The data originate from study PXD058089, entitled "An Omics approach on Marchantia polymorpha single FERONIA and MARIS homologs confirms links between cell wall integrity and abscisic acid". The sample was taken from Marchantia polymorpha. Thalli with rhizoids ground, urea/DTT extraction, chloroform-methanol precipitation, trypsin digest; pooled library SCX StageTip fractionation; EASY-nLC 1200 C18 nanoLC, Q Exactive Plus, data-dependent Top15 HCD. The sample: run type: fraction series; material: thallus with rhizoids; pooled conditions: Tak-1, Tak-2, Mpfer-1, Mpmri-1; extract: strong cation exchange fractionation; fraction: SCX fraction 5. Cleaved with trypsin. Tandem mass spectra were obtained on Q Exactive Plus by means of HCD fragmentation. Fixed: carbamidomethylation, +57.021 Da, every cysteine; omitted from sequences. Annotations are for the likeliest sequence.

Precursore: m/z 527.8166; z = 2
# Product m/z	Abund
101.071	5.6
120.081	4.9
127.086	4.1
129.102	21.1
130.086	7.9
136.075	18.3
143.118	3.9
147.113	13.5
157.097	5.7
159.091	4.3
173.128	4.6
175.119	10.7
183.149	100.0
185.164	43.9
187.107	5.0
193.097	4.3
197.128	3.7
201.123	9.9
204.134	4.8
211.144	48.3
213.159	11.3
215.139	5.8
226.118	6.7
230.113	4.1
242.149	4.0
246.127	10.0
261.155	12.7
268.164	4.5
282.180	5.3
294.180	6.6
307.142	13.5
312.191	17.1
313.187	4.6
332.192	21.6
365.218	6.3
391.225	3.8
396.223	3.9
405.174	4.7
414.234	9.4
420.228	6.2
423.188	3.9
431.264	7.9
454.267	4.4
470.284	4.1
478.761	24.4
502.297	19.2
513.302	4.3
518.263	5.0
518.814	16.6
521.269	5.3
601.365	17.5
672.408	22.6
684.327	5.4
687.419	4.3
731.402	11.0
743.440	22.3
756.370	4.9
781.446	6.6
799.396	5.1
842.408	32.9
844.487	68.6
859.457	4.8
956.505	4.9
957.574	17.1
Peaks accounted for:
- 183.149: a_2
- 844.487: y_10
- 211.144: b_2
- 672.408: y_8
- 743.440: y_9
- 332.192: y_4
- 129.102: y_1-H2O
- 502.297: y_6
- 601.365: y_7
- 957.574: y_11
- 312.191: b_3
- 518.814: precursor-H2O^2+
- 147.113: y_1
- 261.155: y_3
- 414.234: y_5-NH3
- 130.086: y_1-NH3
- 431.264: y_5
- 294.180: b_3-H2O
- 365.218: b_4-H2O
- 215.139: internal-LT
- 187.107: y_2-NH3
- 204.134: y_2
- 313.187: internal-AAVA
- 454.267: b_5
- 470.284: y_11-H2O^2+
- 242.149: internal-AAV
- 197.128: internal-LT-H2O
ID: PLTAAVAVAGGK, firm
Calculated mass: 1053.6182 Da; Share of listed intensity explained: 61%; Cleavages seen: 11 of 11; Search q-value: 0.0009; Taxon: Marchantia polymorpha; Observed mass: 1053.619 Da; Order not shown by the fragments: none